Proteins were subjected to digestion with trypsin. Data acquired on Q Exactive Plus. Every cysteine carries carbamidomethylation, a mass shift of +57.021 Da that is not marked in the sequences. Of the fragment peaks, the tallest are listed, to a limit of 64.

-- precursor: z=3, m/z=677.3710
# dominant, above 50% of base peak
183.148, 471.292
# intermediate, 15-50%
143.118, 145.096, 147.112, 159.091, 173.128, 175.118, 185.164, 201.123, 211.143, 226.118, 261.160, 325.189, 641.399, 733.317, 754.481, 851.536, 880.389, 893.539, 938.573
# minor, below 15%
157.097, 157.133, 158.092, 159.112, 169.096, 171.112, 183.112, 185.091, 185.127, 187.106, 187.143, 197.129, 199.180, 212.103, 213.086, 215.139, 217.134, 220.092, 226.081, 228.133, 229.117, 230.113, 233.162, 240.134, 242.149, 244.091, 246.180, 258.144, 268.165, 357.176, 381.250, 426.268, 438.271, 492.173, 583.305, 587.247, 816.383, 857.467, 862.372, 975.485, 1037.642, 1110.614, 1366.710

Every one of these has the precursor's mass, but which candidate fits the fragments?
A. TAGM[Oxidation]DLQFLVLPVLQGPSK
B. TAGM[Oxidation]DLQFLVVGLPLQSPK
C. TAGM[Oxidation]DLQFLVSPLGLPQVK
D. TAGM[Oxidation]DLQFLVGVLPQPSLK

Choice C, TAGM[Oxidation]DLQFLVSPLGLPQVK.

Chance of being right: 0.99
Annotated peaks: [(145.10, "a2"), (147.11, "y1"), (212.10, "b3-H2O"), (230.11, "b3"), (246.18, "y2"), (268.17, "int(PLG)"), (325.19, "int(PQV)"), (357.18, "int(DLQ)"), (381.25, "int(PLGL)"), (426.27, "y8^2+"), (438.27, "int(LPQV)"), (471.29, "y4"), (492.17, "b5"), (587.25, "b6-H2O"), (641.40, "y6"), (733.32, "b7"), (754.48, "y7"), (816.38, "b8-CH4SO"), (851.54, "y8"), (862.37, "b8-H2O"), (880.39, "b8"), (938.57, "y9"), (1037.64, "y10")]